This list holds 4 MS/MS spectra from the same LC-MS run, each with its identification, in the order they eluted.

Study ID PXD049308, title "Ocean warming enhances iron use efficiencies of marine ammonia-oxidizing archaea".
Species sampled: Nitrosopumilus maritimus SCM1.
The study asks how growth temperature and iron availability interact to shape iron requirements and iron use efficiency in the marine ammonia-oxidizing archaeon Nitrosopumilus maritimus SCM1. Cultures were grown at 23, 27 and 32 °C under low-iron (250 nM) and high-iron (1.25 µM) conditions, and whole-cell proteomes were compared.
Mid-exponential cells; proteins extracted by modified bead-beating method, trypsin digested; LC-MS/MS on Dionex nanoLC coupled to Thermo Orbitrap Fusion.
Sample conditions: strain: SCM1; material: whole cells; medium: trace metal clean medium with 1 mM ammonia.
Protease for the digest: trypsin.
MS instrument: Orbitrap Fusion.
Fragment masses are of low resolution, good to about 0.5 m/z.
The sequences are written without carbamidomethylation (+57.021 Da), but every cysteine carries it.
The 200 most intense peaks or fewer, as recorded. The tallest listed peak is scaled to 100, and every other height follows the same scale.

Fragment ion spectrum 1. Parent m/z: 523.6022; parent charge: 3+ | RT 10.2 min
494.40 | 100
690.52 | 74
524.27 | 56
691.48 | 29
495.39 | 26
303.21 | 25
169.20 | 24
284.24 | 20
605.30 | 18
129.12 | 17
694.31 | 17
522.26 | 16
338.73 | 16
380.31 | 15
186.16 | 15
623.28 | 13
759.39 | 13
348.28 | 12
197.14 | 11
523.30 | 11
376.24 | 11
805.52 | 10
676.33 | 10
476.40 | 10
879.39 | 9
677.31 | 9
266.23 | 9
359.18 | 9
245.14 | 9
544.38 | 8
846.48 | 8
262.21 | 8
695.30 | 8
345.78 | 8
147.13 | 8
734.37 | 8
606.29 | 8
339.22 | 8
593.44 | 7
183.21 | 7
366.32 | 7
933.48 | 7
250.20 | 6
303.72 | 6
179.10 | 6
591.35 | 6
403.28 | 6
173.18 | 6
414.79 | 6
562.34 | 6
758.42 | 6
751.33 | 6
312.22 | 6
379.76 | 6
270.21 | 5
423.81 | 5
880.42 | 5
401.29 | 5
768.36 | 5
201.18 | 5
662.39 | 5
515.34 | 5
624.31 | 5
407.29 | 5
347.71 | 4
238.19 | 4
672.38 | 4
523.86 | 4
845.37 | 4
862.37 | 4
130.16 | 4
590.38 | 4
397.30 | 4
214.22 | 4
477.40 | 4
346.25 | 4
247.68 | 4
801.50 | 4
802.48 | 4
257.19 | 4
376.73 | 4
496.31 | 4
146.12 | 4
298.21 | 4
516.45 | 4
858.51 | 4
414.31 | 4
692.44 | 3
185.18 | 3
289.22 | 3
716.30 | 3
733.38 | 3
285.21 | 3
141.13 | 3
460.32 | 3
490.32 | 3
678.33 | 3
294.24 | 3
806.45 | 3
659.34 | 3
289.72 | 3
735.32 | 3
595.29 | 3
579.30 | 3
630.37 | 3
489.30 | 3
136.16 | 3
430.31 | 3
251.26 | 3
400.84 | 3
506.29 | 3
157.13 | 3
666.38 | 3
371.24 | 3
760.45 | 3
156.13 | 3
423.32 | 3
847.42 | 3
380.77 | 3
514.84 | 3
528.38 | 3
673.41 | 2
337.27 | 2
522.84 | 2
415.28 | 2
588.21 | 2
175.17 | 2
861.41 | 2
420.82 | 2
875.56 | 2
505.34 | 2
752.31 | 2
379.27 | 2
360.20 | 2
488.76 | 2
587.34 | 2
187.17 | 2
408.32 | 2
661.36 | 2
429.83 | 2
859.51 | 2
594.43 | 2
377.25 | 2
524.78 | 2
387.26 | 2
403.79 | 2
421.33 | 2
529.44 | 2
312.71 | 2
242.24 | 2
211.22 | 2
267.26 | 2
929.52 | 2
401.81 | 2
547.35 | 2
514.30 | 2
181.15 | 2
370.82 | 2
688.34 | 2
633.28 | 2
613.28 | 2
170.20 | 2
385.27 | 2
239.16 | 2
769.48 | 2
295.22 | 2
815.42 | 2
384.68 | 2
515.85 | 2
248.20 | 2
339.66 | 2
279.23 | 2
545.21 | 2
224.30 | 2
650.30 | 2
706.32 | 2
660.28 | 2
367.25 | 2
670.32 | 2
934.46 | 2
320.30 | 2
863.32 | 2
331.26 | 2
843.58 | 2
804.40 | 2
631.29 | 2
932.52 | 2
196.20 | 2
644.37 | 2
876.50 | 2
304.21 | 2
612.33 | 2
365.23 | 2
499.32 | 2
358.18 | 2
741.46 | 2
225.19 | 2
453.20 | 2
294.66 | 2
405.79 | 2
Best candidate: PM(+15.99)NYTAGQPVPLHK
Estimated probability: 0.90
Lower-ranked matches: SLVTTSTSDGICTVK (0.05)
Modified residues: oxidation on M2
Ions assigned for the first candidate:
* 147.13 = y1+
* 284.24 = y2+
* 397.30 = y3+
* 494.40 = y4+
* 593.44 = y5+
* 690.52 = y6+
* 875.56 = y8+
* 245.14 = b2+
* 359.18 = b3+
* 623.28 = b5+
* 694.31 = b6+
* 751.33 = b7+
* 376.24 = b7++
* 879.39 = b8+
* 129.12 = y1-H2O+
* 266.23 = y2-H2O+
* 380.31 = y3-NH3+
* 476.40 = y4-H2O+
* 605.30 = b5-H2O+
* 676.33 = b6-H2O+
* 136.16 = Y immonium
* 360.20 = b3+ isotope
* 477.40 = y4-H2O+ isotope
* 495.39 = y4+ isotope
* 594.43 = y5+ isotope
* 624.31 = b5+ isotope
* 691.48 = y6+ isotope
* 695.30 = b6+ isotope
* 752.31 = b7+ isotope
* 876.50 = y8+ isotope
* 880.42 = b8+ isotope

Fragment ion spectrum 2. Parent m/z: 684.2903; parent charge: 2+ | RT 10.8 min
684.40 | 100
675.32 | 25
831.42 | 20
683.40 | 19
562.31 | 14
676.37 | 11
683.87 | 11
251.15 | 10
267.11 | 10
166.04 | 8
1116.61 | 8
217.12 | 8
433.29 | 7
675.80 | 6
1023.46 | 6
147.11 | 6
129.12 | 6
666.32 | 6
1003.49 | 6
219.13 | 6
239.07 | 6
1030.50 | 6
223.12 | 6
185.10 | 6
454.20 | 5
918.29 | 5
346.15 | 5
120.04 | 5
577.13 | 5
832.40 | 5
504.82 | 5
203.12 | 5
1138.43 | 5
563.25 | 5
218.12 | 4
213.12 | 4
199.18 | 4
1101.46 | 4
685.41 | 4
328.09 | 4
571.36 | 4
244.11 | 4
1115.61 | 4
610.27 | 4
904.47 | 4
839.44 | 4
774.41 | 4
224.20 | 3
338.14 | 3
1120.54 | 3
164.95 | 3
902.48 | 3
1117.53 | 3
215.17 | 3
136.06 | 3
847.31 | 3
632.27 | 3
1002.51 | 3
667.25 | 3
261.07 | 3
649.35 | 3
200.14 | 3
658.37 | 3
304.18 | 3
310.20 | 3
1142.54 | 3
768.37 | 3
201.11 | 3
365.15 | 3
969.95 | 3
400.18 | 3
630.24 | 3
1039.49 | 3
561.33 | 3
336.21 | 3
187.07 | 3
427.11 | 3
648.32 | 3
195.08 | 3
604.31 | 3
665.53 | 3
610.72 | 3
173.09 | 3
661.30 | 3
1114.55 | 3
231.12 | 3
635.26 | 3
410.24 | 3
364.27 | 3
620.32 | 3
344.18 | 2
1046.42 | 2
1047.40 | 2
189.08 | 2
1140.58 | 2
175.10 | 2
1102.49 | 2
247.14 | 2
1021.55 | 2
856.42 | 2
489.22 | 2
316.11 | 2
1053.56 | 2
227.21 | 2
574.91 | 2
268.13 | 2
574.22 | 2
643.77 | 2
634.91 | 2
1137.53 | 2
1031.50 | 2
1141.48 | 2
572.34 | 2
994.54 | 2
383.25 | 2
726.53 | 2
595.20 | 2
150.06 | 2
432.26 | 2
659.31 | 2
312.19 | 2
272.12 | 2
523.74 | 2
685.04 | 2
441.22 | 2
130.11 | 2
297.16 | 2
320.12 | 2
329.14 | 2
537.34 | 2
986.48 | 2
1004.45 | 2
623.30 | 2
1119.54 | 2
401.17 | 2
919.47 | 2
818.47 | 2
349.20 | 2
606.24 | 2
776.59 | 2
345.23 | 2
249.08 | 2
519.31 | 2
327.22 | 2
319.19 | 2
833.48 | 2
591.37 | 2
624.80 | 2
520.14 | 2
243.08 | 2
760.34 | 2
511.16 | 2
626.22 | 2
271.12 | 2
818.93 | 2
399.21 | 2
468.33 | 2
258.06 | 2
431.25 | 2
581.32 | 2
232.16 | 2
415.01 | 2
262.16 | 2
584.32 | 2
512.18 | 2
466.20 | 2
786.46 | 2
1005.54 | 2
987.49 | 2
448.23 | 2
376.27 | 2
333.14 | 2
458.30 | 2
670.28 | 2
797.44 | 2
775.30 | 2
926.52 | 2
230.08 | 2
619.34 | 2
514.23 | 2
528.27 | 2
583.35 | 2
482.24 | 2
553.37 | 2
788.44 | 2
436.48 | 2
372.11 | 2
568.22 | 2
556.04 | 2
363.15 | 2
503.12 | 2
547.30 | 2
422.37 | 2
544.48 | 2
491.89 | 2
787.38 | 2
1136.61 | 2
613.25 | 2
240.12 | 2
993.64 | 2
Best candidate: SEM(+15.99)FHQAAQATM
Estimated probability: 0.90
Lower-ranked matches: SEMFHQAAQATM(+15.99) (0.10)
Modified residues: oxidation on M3 | Protein match: Radical SAM domain protein (Nmar_0115, A9A154)
Ions assigned for the first candidate:
* 150.06 = y1+
* 251.15 = y2+
* 217.12 = b2+
* 364.27 = b3+
* 511.16 = b4+
* 648.32 = b5+
* 847.31 = b7+
* 918.29 = b8+
* 1046.42 = b9+
* 346.15 = b3-H2O+
* 630.24 = b5-H2O+
* 189.08 = a2+
* 336.21 = a3+
* 675.32 = p-H2O++
* 120.04 = F immonium
* 919.47 = b8+ isotope

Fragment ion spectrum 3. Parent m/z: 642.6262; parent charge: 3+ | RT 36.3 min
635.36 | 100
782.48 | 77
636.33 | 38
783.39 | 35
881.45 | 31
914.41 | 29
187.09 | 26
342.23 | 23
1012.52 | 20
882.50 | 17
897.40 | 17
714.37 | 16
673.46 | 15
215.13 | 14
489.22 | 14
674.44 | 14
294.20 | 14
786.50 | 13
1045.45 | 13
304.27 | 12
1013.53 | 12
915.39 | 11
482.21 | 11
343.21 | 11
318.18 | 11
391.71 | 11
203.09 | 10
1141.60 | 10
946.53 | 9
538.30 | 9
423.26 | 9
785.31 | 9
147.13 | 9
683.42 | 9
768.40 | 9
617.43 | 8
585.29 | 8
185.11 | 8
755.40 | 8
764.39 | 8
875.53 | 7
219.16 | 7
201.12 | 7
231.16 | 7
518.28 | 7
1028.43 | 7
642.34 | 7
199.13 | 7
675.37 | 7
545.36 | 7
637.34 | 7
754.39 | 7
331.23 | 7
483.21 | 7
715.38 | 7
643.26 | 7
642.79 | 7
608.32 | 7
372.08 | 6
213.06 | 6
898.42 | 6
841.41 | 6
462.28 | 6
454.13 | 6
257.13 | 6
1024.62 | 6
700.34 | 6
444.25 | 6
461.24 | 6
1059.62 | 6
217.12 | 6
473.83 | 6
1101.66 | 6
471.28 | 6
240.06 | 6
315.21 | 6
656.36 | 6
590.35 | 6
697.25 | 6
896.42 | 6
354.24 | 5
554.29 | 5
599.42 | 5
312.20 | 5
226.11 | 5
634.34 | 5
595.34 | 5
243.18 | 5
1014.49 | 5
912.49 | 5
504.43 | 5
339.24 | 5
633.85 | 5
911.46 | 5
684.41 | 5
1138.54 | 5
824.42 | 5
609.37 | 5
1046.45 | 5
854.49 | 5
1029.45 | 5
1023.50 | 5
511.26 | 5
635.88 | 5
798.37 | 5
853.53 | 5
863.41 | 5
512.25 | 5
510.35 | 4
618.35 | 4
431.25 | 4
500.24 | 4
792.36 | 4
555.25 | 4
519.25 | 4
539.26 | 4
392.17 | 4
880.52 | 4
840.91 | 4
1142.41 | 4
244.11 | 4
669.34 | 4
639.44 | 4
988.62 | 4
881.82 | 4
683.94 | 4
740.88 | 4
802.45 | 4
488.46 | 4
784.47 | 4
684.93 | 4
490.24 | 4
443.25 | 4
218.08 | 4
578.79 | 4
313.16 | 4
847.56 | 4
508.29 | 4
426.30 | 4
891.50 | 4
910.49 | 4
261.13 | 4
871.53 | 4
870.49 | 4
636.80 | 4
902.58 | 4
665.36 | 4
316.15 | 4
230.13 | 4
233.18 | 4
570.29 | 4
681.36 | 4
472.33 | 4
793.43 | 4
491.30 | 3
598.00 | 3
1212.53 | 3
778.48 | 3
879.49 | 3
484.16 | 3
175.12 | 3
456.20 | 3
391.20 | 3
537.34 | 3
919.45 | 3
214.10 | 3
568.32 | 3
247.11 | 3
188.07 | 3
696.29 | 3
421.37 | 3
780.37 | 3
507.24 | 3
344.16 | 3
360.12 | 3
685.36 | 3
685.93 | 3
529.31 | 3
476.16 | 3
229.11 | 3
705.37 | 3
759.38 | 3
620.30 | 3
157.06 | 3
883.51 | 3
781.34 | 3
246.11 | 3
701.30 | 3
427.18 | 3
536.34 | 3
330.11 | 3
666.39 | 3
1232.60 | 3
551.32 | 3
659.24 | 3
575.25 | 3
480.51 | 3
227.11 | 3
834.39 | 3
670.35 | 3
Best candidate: DVQQNEAEMVFPDEFK
Estimated probability: 0.99
Modified residues: none | Protein match: Acetolactate synthase (Nmar_1072, A9A4J0)
Ions assigned:
* 147.13 = y1+
* 294.20 = y2+
* 423.26 = y3+
* 538.30 = y4+
* 635.36 = y5+
* 318.18 = y5++
* 782.48 = y6+
* 391.71 = y6++
* 881.45 = y7+
* 1012.52 = y8+
* 1141.60 = y9+
* 215.13 = b2+
* 471.28 = b4+
* 585.29 = b5+
* 714.37 = b6+
* 785.31 = b7+
* 914.41 = b8+
* 1045.45 = b9+
* 768.40 = b7-NH3+
* 187.09 = a2+
* 715.38 = b6+ isotope
* 783.39 = y6+ isotope
* 915.39 = b8+ isotope
* 1013.53 = y8+ isotope
* 1046.45 = b9+ isotope
* 1142.41 = y9+ isotope

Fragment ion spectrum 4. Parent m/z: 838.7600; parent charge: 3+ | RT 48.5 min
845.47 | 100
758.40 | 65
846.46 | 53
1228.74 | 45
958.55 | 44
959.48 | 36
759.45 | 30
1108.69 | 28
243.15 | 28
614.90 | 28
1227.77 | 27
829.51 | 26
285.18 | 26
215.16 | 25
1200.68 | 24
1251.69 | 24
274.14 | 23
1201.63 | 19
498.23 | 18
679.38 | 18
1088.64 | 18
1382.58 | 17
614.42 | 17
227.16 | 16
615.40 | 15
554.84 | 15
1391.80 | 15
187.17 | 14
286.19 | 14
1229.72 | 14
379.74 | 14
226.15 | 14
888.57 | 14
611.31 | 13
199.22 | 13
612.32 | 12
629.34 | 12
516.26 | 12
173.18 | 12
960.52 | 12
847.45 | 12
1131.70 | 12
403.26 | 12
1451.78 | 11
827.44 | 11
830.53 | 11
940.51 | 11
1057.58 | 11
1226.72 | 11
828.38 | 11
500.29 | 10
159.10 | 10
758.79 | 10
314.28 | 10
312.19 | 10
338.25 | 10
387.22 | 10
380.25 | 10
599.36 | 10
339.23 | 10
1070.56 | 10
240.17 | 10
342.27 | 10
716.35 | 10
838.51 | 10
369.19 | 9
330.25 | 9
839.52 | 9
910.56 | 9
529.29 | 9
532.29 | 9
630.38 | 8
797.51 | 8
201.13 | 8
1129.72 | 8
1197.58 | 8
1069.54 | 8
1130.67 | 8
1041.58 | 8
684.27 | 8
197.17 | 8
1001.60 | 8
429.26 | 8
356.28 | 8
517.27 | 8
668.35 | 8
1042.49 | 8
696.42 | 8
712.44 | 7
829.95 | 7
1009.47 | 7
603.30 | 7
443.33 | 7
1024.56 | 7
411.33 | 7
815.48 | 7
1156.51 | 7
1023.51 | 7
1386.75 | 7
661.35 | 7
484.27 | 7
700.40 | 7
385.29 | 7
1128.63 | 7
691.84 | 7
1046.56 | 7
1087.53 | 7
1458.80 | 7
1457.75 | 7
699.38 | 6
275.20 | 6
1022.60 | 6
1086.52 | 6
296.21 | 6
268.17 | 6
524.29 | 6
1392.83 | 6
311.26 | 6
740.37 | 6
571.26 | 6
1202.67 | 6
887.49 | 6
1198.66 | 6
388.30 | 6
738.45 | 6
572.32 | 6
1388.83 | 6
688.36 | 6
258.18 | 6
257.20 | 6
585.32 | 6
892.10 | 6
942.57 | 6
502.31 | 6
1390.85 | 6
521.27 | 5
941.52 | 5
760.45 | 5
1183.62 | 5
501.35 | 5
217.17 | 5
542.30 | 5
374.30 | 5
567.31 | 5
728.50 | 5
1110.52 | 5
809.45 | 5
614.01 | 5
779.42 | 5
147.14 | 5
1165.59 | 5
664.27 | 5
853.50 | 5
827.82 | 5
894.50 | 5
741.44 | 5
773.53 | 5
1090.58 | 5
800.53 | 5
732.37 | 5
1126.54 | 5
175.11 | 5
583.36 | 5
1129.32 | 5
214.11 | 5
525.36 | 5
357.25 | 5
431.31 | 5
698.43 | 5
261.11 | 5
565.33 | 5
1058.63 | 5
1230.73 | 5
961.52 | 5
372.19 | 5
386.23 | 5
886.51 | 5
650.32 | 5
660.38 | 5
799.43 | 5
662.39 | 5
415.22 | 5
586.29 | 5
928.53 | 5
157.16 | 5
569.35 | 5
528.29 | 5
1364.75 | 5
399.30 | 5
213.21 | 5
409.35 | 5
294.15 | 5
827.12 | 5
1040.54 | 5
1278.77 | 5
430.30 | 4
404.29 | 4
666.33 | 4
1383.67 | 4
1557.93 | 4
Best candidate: EISGEISEIVASVNQLSPEEQQK
Estimated probability: 0.99
Modified residues: none | Protein match: Glutamate--tRNA ligase (gltX, A9A423)
Ions assigned:
* 147.14 = y1+
* 403.26 = y3+
* 532.29 = y4+
* 661.35 = y5+
* 758.40 = y6+
* 379.74 = y6++
* 1086.52 = y9+
* 1200.68 = y10+
* 1386.75 = y12+
* 1457.75 = y13+
* 243.15 = b2+
* 330.25 = b3+
* 387.22 = b4+
* 516.26 = b5+
* 629.34 = b6+
* 716.35 = b7+
* 1057.58 = b10+
* 1128.63 = b11+
* 385.29 = y3-H2O+
* 740.37 = y6-H2O+
* 1069.54 = y9-NH3+
* 312.19 = b3-H2O+
* 369.19 = b4-H2O+
* 498.23 = b5-H2O+
* 698.43 = b7-H2O+
* 599.36 = b12-H2O++
* 215.16 = a2+
* 827.44 = b8-H2O+ or y7-H2O+
* 845.47 = y7+ or b8+
* 940.51 = b9-H2O+ or y8-H2O+
* 958.55 = y8+ or b9+
* 404.29 = y3+ isotope
* 1058.63 = b10+ isotope
* 1201.63 = y10+ isotope
* 1458.80 = y13+ isotope